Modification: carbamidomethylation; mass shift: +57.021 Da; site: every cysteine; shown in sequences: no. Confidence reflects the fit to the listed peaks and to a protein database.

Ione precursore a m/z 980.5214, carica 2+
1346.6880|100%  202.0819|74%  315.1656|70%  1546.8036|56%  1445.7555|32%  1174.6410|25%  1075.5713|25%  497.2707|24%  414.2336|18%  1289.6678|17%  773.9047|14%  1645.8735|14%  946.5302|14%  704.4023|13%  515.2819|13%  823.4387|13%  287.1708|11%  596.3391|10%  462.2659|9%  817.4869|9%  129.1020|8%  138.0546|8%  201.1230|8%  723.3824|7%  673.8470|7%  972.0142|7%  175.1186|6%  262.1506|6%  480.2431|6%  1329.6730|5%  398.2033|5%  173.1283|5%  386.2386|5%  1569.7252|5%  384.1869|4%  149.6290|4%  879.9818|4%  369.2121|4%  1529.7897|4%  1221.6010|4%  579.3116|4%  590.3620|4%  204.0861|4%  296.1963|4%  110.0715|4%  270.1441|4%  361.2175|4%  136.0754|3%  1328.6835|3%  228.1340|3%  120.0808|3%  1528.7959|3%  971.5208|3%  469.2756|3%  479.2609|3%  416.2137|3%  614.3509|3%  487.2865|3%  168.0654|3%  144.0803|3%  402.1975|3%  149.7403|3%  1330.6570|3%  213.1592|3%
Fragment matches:
  173.1283 int VT-CO
  175.1186 y1
  201.1230 int VT
  202.0819 b2
  213.1592 int IV
  228.1340 int NI
  262.1506 y2
  287.1708 a3
  315.1656 b3
  361.2175 y3
  386.2386 a4
  414.2336 b4
  462.2659 y4
  487.2865 a5
  497.2707 b5-H2O
  515.2819 b5
  579.3116 y10-NH3++
  590.3620 y5
  596.3391 b6-H2O
  614.3509 b6
  673.8470 y12++
  704.4023 y6
  723.3824 y13++
  773.9047 y14++
  817.4869 y7
  823.4387 y15++
  879.9818 y16++
  946.5302 y8
  971.5208 precursor-H2O++
  972.0142 precursor-NH3++
  1075.5713 y9
  1174.6410 y10
  1289.6678 y11
  1328.6835 y12-H2O
  1329.6730 y12-NH3
  1346.6880 y12
  1445.7555 y13
  1528.7959 y14-H2O
  1529.7897 y14-NH3
  1546.8036 y14
  1645.8735 y15
Peptide matches:
  SNIVTVGDVEEINKTVSR [0.99]
Mods: none | Elemental formula: C82H142N24O31 | Calculated monoisotopic mass: 1959.0273 Da | Error: +0.5 ppm | Intensity explained: 88% | Bonds covered: 16 of 17 | Measured neutral mass: 1959.028 Da

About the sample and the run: Sample: Homo sapiens. Conditions of this sample: material: right atrium biopsy; clinical group: mitral valve regurgitation; fraction: 11. Peptides were produced with trypsin as the protease. Fragmentation was carried out by HCD, with Q Exactive as the instrument.